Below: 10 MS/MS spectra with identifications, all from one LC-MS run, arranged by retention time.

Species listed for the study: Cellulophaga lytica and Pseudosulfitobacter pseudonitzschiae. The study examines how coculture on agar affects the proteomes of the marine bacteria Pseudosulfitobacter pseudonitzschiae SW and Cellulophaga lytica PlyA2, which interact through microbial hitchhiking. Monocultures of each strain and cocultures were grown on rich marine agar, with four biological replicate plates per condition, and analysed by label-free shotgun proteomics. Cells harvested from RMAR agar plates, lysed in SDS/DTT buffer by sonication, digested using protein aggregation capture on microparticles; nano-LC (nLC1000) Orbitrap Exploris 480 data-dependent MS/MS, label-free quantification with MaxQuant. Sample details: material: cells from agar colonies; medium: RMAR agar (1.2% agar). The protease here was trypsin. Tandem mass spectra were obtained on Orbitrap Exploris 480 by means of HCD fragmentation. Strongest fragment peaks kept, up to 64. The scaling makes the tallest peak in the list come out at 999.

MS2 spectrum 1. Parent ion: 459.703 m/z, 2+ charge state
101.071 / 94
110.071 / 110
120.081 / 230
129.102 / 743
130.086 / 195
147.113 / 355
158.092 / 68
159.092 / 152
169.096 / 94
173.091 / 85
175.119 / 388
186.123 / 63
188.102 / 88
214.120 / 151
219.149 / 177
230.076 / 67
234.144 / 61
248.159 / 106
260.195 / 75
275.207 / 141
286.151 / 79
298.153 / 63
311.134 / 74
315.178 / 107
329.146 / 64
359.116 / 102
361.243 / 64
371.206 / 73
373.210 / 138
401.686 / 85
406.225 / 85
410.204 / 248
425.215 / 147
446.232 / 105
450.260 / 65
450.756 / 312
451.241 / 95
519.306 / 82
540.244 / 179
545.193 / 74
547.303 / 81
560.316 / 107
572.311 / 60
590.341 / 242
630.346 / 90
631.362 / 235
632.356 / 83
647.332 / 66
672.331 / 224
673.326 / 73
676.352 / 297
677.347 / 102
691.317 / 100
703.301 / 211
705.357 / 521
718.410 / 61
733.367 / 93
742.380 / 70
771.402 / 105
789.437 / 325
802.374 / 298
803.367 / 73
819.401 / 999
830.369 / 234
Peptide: NTYDYSR (prob. 90%)
Mods: none
Calculated monoisotopic mass: 917.3879 Da
Taxon: Cellulophaga lytica
Neutral mass: 917.391 Da
Peak labels: {"158.092": "y1-NH3+", "175.119": "y1+", "188.102": "a2+", "425.215": "y3+", "540.244": "y4+", "703.301": "y5+"}

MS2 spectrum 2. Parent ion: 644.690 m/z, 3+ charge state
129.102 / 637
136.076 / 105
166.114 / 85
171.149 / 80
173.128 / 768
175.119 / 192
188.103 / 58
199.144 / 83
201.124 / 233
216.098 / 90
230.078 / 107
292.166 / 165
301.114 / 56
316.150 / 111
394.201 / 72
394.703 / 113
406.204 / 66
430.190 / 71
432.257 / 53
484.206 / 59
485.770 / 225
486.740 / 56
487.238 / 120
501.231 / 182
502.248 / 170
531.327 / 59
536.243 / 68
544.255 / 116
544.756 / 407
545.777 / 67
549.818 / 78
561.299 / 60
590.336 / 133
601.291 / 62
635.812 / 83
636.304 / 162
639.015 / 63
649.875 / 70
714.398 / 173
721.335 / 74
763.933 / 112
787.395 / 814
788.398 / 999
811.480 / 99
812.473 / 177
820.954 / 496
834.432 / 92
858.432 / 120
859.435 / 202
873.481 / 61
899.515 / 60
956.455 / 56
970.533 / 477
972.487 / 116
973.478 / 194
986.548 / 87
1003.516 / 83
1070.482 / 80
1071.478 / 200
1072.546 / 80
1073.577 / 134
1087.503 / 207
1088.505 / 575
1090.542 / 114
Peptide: YKNVETVKPGGLDLKDR (prob. 99%)
Mods: none
Calculated monoisotopic mass: 1931.0476 Da
Taxon: Cellulophaga lytica
Neutral mass: 1931.048 Da
Peak labels: {"136.076": "immonium Y", "175.119": "y1+", "292.166": "b2+", "485.770": "y9++", "531.327": "y4+", "549.818": "y10++", "590.336": "y16+++", "639.015": "precursor-NH3+++", "649.875": "y12++", "714.398": "y13++", "763.933": "y14++", "820.954": "y15++", "834.432": "b7+", "873.481": "y8+", "970.533": "y9+"}

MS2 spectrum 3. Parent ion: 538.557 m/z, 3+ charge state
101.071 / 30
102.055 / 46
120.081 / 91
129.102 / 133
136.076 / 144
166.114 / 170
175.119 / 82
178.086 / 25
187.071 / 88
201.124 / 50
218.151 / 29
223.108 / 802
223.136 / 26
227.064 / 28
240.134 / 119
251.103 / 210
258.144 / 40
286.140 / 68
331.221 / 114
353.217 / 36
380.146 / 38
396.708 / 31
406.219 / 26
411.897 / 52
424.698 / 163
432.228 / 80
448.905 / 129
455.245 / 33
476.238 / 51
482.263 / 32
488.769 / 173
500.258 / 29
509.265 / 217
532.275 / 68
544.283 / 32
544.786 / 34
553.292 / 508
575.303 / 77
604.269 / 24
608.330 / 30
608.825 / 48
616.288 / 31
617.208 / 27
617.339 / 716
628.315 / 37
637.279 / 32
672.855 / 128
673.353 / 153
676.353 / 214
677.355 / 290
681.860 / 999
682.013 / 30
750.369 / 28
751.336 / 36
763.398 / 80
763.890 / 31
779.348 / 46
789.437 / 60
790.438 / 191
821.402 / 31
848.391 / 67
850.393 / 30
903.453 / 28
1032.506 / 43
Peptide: EDQDEFAYNSHMK (prob. 90%)
Mods: none
Calculated monoisotopic mass: 1612.6464 Da
Taxon: Cellulophaga lytica
Neutral mass: 1612.649 Da
Peak labels: {"101.071": "immonium Q", "102.055": "a1+", "120.081": "immonium F", "129.102": "y1-H2O+", "136.076": "immonium Y", "227.064": "b2-H2O+", "616.288": "y5+", "617.208": "b5+", "779.348": "y6+", "850.393": "y7+"}
Further peaks fit a co-eluting peptide: EGVITVEEAK, 2+, precursor 537.79. Ions: b2+ 187.071, y2+ 218.151, b3+ 286.140, y4+ 476.238, y5+ 575.303, y6+ 676.353, y7+ 789.437

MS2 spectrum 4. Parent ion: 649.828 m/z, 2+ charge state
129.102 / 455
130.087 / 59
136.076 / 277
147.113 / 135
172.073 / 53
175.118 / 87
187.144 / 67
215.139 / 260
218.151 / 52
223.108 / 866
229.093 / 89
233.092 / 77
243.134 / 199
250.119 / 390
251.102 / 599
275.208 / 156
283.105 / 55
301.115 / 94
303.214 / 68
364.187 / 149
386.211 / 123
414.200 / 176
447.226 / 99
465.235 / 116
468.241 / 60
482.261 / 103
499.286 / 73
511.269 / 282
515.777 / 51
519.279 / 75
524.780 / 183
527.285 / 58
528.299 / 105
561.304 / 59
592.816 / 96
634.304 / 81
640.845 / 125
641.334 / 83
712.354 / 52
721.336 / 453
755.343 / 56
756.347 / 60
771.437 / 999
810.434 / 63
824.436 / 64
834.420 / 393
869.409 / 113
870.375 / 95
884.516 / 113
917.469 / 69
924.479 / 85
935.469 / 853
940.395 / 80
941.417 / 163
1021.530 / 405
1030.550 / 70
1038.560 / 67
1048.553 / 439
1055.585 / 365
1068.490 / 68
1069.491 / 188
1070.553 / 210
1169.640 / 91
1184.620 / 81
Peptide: NYPNNTLTYAK (prob. 90%)
Mods: none
Calculated monoisotopic mass: 1297.6303 Da
Taxon: Cellulophaga lytica
Neutral mass: 1297.641 Da
Peak labels: {"129.102": "y1-H2O+", "130.087": "y1-NH3+", "136.076": "immonium Y", "147.113": "y1+", "218.151": "y2+", "250.119": "a2+", "364.187": "y3-NH3+", "465.235": "y4-NH3+", "482.261": "y4+", "511.269": "y9++", "810.434": "y7+", "924.479": "y8+", "1021.530": "y9+"}
Further peaks fit a co-eluting peptide: IEGNLPLEEKR, 2+, precursor 649.36. Ions: y1+ 175.118, b2+ 243.134, y2+ 303.214, b4+ 414.200, b5+ 527.285, y6+ 771.437, y7+ 884.516, y9+ 1055.585, y10+ 1184.620

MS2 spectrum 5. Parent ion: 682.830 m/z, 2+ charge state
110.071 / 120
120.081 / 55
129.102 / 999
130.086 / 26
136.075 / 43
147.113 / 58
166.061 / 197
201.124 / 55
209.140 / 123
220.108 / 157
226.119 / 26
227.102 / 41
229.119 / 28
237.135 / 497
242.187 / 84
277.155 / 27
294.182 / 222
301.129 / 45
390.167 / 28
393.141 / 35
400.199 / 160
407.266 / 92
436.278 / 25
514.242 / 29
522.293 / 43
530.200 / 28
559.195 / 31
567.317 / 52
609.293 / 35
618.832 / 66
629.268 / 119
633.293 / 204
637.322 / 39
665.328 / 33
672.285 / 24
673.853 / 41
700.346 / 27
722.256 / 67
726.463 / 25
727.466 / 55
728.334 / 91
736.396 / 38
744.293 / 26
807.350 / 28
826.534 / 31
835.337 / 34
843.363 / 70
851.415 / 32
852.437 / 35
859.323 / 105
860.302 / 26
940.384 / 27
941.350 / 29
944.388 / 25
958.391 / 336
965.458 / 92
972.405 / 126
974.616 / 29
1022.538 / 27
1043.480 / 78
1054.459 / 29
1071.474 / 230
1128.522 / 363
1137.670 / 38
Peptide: VHYNDVDDLKF (prob. 99%)
Mods: none
Calculated monoisotopic mass: 1363.6408 Da
Taxon: Cellulophaga lytica
Neutral mass: 1363.645 Da
Peak labels: {"110.071": "immonium H", "120.081": "immonium F", "136.075": "immonium Y", "201.124": "DL-CO internal", "209.140": "a2+", "229.119": "DL internal", "237.135": "b2+", "242.187": "LK internal", "277.155": "y2-NH3+", "294.182": "y2+", "301.129": "HY internal", "393.141": "YND internal", "400.199": "b3+", "407.266": "y3+", "514.242": "b4+", "522.293": "y4+", "530.200": "HYND internal", "629.268": "b5+", "633.293": "y10++", "637.322": "y5+", "700.346": "a6+", "728.334": "b6+", "736.396": "y6+", "843.363": "b7+", "851.415": "y7+", "940.384": "b8-H2O+", "958.391": "b8+", "965.458": "y8+", "1043.480": "a9+", "1054.459": "b9-NH3+", "1071.474": "b9+", "1128.522": "y9+"}

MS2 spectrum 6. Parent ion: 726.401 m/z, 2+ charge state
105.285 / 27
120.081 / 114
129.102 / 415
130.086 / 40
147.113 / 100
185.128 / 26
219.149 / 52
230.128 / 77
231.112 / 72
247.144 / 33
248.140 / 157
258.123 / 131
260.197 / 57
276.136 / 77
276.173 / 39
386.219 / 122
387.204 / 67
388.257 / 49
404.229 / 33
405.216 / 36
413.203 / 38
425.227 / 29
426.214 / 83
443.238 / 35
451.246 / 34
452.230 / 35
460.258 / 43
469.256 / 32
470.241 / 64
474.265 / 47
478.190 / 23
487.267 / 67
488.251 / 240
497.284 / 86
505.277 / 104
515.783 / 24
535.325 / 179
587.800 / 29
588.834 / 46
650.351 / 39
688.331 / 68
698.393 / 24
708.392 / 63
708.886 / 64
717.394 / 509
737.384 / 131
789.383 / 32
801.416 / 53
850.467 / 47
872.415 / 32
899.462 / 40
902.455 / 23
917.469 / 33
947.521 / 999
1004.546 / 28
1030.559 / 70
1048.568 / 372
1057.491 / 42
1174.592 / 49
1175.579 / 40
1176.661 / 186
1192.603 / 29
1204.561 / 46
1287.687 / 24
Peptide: QFKTPISDFGAIK (prob. 99%)
Mods: none
Calculated monoisotopic mass: 1450.7820 Da
Taxon: Cellulophaga lytica
Neutral mass: 1450.787 Da
Peak labels: {"120.081": "immonium F", "129.102": "y1-H2O+", "130.086": "y1-NH3+", "147.113": "y1+", "185.128": "AI internal", "248.140": "a2+", "258.123": "b2-H2O+", "260.197": "y2+", "276.136": "b2+", "276.173": "FK internal", "386.219": "b3-H2O+", "387.204": "b3-NH3+", "388.257": "y4+", "404.229": "b3+", "413.203": "PISD internal", "474.265": "y9++", "487.267": "b4-H2O+", "488.251": "b4-NH3+", "505.277": "b4+", "515.783": "y10-H2O++", "535.325": "y5+", "587.800": "b11-H2O++", "588.834": "y11++", "650.351": "y6+", "698.393": "b6-NH3+", "717.394": "precursor-H2O++", "737.384": "y7+", "850.467": "y8+", "899.462": "b8-H2O+", "917.469": "b8+", "947.521": "y9+", "1030.559": "y10-H2O+", "1048.568": "y10+", "1174.592": "b11-H2O+", "1175.579": "b11-NH3+", "1176.661": "y11+", "1192.603": "b11+", "1287.687": "b12-H2O+"}

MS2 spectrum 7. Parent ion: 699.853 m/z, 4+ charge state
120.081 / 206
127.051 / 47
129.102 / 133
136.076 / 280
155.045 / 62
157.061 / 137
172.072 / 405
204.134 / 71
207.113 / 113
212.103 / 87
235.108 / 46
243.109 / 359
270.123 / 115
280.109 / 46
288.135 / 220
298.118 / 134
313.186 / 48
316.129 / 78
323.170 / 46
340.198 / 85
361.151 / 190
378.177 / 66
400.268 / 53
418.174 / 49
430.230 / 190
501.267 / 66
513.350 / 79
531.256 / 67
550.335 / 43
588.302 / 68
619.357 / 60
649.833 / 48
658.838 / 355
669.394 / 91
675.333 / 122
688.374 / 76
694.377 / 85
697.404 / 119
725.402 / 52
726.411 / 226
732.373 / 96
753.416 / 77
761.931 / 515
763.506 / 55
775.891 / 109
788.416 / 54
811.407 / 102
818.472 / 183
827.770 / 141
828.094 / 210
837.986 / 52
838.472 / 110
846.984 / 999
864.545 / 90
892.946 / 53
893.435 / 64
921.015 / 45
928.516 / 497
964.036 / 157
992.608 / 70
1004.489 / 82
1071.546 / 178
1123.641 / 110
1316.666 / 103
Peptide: EWPNKPLFYASFPSKTDISSAPEGK (prob. 99%)
Mods: none
Calculated monoisotopic mass: 2795.3806 Da
Taxon: Cellulophaga lytica
Neutral mass: 2795.383 Da
Peak labels: {"120.081": "immonium F", "129.102": "y1-H2O+", "136.076": "immonium Y", "204.134": "y2+", "288.135": "a2+", "298.118": "b2-H2O+", "313.186": "PSK internal", "316.129": "b2+", "340.198": "PNK internal", "430.230": "y4+", "501.267": "y5+", "550.335": "PNKPL internal", "588.302": "y6+", "649.833": "y13-H2O++", "658.838": "y13++", "675.333": "y7+", "697.404": "PNKPLF internal", "732.373": "y14++", "775.891": "y15++", "788.416": "y8+", "811.407": "y16++", "827.770": "y23+++", "892.946": "y17++", "1004.489": "y10+", "1071.546": "y20++", "1316.666": "y13+"}
Further peaks fit a co-eluting peptide: GNAYGLANTLMQTHILRPK, 3+, precursor 700.05. Ions: b2+ 172.072, b3+ 243.109, y3+ 400.268, y4+ 513.350, y7+ 864.545, y9+ 1123.641

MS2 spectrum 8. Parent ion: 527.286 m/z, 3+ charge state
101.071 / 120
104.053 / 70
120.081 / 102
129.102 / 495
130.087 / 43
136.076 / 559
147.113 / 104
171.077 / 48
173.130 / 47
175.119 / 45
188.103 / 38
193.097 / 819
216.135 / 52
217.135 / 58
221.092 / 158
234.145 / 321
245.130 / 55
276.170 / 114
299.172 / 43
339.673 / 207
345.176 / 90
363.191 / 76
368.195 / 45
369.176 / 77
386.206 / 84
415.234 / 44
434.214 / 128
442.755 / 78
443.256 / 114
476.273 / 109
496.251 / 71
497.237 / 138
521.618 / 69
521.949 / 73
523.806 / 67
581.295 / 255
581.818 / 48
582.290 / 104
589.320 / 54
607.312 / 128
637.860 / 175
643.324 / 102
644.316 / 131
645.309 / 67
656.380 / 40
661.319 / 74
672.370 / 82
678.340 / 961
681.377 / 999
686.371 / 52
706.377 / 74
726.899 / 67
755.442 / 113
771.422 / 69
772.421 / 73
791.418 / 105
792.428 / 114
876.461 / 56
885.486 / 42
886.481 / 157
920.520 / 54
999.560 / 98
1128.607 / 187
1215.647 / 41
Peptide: QSGLQFKIPFMQR (prob. 99%)
Mods: none
Calculated monoisotopic mass: 1578.8341 Da
Taxon: Cellulophaga lytica
Neutral mass: 1578.836 Da
Peak labels: {"101.071": "a1+", "104.053": "immonium M", "120.081": "immonium F", "175.119": "y1+", "188.103": "a2+", "299.172": "GLQ internal", "339.673": "y5++", "368.195": "b4-H2O+", "369.176": "b4-NH3+", "386.206": "b4+", "434.214": "y3+", "442.755": "b8-H2O++", "496.251": "b5-H2O+", "497.237": "b5-NH3+", "521.618": "precursor-NH3+++", "521.949": "precursor-NH3+++ 13C", "581.295": "y4+", "589.320": "y9-NH3++", "643.324": "b6-H2O+", "644.316": "b6-NH3+", "661.319": "b6+", "678.340": "y5+", "771.422": "b7-H2O+", "791.418": "y6+", "885.486": "b8-NH3+", "999.560": "b9+", "1128.607": "b10-H2O+"}

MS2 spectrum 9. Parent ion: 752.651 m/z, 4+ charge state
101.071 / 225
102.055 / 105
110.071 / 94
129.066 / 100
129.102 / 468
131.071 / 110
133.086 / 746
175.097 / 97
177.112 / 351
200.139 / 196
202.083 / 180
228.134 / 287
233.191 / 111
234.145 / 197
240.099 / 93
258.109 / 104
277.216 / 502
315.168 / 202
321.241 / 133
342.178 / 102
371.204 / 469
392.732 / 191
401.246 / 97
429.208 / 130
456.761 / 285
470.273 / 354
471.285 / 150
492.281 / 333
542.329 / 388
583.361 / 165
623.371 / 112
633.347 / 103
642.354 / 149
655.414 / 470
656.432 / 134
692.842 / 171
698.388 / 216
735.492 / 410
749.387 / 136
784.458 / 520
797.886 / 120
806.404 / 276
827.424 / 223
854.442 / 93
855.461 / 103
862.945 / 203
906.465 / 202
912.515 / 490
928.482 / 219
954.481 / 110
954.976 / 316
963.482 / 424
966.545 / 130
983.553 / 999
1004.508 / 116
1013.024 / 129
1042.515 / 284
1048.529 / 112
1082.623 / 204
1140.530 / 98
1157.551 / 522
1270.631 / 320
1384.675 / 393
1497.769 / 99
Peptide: KTLQALEQAVNSLNLNLDNTEDIVHSK (prob. 99%)
Mods: none
Calculated monoisotopic mass: 3006.5622 Da
Taxon: Cellulophaga lytica
Neutral mass: 3006.575 Da
Peak labels: {"101.071": "immonium Q", "102.055": "immonium E", "110.071": "immonium H", "129.102": "y1-H2O+", "200.139": "LN-CO internal", "202.083": "NS internal", "228.134": "LN internal", "234.145": "y2+", "240.099": "EQ-H2O internal", "258.109": "EQ internal", "315.168": "NSL internal", "342.178": "NLN internal", "371.204": "y3+", "392.732": "b7++", "429.208": "NSLN internal", "456.761": "b8++", "470.273": "y4+", "492.281": "b9++", "542.329": "b5+", "583.361": "y5+", "633.347": "b12-H2O++", "642.354": "b12++", "655.414": "b6+", "692.842": "y12++", "698.388": "y6+", "749.387": "y13++", "784.458": "b7+", "797.886": "y14-NH3++", "806.404": "y14++", "827.424": "y7+", "854.442": "y15-NH3++", "862.945": "y15++", "906.465": "y16++", "912.515": "b8+", "928.482": "y8+", "954.481": "b26+++", "954.976": "y17-NH3++", "963.482": "y17++", "983.553": "b9+", "1004.508": "y18-NH3++", "1013.024": "y18++", "1042.515": "y9+", "1048.529": "y19++", "1082.623": "b10+", "1140.530": "y10-NH3+", "1157.551": "y10+", "1270.631": "y11+", "1384.675": "y12+", "1497.769": "y13+"}

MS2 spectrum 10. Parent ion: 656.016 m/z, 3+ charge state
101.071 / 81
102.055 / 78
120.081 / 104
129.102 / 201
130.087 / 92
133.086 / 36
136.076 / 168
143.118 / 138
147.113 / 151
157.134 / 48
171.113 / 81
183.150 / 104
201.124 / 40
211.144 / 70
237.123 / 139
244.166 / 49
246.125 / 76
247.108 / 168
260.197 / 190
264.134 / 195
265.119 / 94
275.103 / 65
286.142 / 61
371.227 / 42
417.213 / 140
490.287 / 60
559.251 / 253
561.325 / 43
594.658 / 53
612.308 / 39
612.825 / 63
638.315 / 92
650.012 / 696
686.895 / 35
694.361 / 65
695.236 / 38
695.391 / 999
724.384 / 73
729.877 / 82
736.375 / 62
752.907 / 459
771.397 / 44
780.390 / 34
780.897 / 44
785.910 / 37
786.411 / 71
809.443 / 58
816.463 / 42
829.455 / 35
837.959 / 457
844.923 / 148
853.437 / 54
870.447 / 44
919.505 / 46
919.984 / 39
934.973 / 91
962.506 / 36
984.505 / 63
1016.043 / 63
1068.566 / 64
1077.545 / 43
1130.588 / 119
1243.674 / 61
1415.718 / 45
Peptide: QYGIDPVRLAEYATEIK (prob. 99%)
Mods: none
Calculated monoisotopic mass: 1965.0207 Da
Taxon: Cellulophaga lytica
Neutral mass: 1965.026 Da
Peak labels: {"101.071": "a1+", "102.055": "immonium E", "129.102": "y1-H2O+", "130.087": "y1-NH3+", "136.076": "immonium Y", "143.118": "GI-CO internal", "147.113": "y1+", "171.113": "GI internal", "260.197": "y2+", "264.134": "a2+", "275.103": "b2-NH3+", "286.142": "GID internal", "371.227": "y3-H2O+", "490.287": "y4+", "559.251": "b5-H2O+", "561.325": "y5+", "612.825": "b11-H2O++", "650.012": "precursor-H2O+++", "694.361": "b12-H2O++", "695.391": "y12++", "724.384": "y6+", "729.877": "b13-H2O++", "752.907": "y13++", "780.390": "b14-H2O++", "780.897": "b14-NH3++", "809.443": "y14++", "829.455": "y15-NH3++", "837.959": "y15++", "844.923": "b15-H2O++", "853.437": "y7+"}